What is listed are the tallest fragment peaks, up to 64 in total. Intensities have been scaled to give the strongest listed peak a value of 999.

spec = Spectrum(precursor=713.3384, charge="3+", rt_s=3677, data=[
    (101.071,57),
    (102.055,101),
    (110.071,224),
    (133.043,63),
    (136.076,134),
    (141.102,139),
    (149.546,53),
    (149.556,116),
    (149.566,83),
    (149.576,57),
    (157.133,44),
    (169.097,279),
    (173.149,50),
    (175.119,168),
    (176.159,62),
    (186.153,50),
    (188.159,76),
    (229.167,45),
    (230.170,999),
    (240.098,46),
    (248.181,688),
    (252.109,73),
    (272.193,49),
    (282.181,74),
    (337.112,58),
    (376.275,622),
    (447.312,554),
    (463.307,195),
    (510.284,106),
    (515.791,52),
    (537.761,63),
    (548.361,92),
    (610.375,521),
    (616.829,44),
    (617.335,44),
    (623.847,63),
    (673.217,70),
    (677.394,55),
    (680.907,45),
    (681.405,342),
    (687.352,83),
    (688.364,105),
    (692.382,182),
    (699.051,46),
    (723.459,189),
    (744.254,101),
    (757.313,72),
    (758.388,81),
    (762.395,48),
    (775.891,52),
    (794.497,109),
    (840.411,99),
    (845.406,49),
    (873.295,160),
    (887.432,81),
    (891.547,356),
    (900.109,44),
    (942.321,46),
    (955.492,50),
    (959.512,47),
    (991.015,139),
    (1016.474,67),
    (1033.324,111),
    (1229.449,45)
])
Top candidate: HNNC(+57.02)M(+15.99)AEC(+57.02)LTPAIYAK(+229.16), probability 99%
Elemental formula: C87[13C]4H145N24[15N]O28S3; Calculated monoisotopic mass: 2136.9958 Da; Explained intensity: 51%; Bonds covered: 11 of 15
Explained peaks: immonium E (102.06), immonium H (110.07), immonium C(cam) (133.04), immonium Y (136.08), whole tag (230.17), b2 (252.11), internal-PAI (282.18), b5^2+ (337.11), y1 (376.28), y2 (447.31), y3 (610.38), b5 (673.22), y4 (723.46), b6 (744.25), y5 (794.50), b7 (873.30), y6 (891.55), b8 (1033.32), b10-H2O (1229.45)

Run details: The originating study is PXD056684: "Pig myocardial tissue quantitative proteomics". The sample is from Sus scrofa domesticus. Sample conditions: strain: Large White; material: myocardial tissue. The enzyme used for digestion was trypsin. For these measurements the instrument was Orbitrap Fusion and fragmentation was done by HCD.